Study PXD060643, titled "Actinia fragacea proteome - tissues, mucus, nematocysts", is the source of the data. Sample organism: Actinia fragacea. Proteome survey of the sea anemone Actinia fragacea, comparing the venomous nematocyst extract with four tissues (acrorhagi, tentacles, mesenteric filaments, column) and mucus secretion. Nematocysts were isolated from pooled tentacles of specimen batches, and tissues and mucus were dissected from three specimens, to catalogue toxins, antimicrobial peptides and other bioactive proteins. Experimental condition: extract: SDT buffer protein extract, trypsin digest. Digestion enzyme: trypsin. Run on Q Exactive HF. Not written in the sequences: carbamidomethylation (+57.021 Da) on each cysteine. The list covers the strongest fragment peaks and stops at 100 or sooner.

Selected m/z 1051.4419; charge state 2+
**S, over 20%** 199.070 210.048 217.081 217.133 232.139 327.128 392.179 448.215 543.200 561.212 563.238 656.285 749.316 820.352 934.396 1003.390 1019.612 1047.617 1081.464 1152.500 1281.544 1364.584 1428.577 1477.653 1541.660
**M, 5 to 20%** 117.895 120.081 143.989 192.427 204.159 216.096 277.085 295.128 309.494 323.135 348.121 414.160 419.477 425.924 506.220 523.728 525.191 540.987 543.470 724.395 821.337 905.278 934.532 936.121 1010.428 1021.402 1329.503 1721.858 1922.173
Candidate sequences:
* AGSESEIM(ox)EAFNAWDSEGR	confident
Calculated monoisotopic mass: 2100.8695 Da
Intensity explained: 67%
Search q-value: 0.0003
From protein: Calmodulin-like protein 12 (LOC116305655, A0A6P8IVY0)
Measured neutral mass: 2100.869 Da
Residues whose order the peaks leave open: A1-S3, E4-E6, S16-E17, G18-R19
Peak assignments: 232.139 y2 +GR, 448.215 y4 +SE, 563.238 y5 +D, 749.316 y6 +W, 820.352 y7 +A, 934.396 y8 +N, 1081.464 y9 +F, 1152.500 y10 +A, 1281.544 y11 +E, 1428.577 y12 +M(ox), 1541.660 y13 +I, 216.096 b3 +AGS, 561.212 b6 +ESE, 821.337 b8 +IM(ox), 1021.402 b10 +EA, 1364.584 y12-CH4SO, 1477.653 y13-CH4SO, 327.128 b4-H2O, 414.160 b5-H2O, 543.200 b6-H2O, 656.285 b7-H2O, 1003.390 b10-H2O, 199.070 int. SE-H2O, 217.081 int. SE, 277.085 int. M(ox)E, 348.121 int. M(ox)EA, 120.081 imm. F